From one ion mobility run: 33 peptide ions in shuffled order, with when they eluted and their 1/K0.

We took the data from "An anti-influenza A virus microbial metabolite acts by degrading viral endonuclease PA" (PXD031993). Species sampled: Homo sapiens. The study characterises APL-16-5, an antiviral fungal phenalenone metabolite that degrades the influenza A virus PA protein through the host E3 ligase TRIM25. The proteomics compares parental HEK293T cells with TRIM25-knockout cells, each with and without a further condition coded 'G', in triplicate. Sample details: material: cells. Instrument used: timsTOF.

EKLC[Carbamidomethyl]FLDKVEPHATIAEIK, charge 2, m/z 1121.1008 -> 1/K0 1.294, RT 47.7 min
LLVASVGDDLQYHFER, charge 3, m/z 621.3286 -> 1/K0 0.900, RT 58.3 min
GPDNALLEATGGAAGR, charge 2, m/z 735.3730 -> 1/K0 1.003, RT 38.2 min
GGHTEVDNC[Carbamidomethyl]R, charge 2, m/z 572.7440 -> 1/K0 0.867, RT 5.5 min
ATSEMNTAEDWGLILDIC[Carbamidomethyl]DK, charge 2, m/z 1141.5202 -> 1/K0 1.279, RT 81.3 min
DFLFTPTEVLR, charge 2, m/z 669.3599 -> 1/K0 0.978, RT 78.9 min
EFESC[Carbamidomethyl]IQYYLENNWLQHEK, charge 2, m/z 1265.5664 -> 1/K0 1.326, RT 77.8 min
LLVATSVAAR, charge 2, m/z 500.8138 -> 1/K0 0.865, RT 32.0 min
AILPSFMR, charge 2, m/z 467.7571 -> 1/K0 0.817, RT 40.3 min
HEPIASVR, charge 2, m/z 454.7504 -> 1/K0 0.841, RT 8.5 min
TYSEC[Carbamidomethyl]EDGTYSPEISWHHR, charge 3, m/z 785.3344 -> 1/K0 0.930, RT 30.0 min
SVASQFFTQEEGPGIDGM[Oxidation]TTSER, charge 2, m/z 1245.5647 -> 1/K0 1.284, RT 52.7 min
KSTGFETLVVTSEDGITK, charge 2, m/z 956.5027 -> 1/K0 1.166, RT 48.9 min
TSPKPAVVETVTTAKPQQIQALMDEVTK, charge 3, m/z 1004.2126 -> 1/K0 1.079, RT 64.9 min
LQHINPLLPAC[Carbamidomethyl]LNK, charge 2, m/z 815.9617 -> 1/K0 1.093, RT 47.6 min
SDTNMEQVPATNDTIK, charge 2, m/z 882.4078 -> 1/K0 1.094, RT 26.9 min
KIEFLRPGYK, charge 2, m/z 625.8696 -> 1/K0 0.952, RT 24.7 min
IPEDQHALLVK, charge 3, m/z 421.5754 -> 1/K0 0.777, RT 25.3 min
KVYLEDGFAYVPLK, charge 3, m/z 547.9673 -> 1/K0 0.888, RT 58.4 min
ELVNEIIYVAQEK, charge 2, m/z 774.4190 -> 1/K0 1.072, RT 66.4 min
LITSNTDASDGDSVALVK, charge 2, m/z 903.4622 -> 1/K0 1.125, RT 38.0 min
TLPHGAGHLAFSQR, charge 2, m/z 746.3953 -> 1/K0 1.070, RT 19.8 min
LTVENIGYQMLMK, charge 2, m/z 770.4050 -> 1/K0 1.024, RT 68.9 min
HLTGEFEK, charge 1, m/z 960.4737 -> 1/K0 1.097, RT 10.3 min
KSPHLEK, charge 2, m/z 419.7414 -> 1/K0 0.773, RT 0.8 min
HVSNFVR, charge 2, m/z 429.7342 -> 1/K0 0.829, RT 8.8 min
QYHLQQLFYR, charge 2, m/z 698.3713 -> 1/K0 1.001, RT 44.6 min
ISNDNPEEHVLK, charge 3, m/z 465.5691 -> 1/K0 0.783, RT 15.9 min
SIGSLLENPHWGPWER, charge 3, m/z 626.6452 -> 1/K0 0.915, RT 67.2 min
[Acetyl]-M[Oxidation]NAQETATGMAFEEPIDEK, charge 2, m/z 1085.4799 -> 1/K0 1.207, RT 35.3 min
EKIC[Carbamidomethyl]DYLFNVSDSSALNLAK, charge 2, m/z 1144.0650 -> 1/K0 1.292, RT 68.9 min
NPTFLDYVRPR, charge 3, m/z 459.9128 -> 1/K0 0.785, RT 49.3 min
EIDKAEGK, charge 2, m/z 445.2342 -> 1/K0 0.815, RT 1.9 min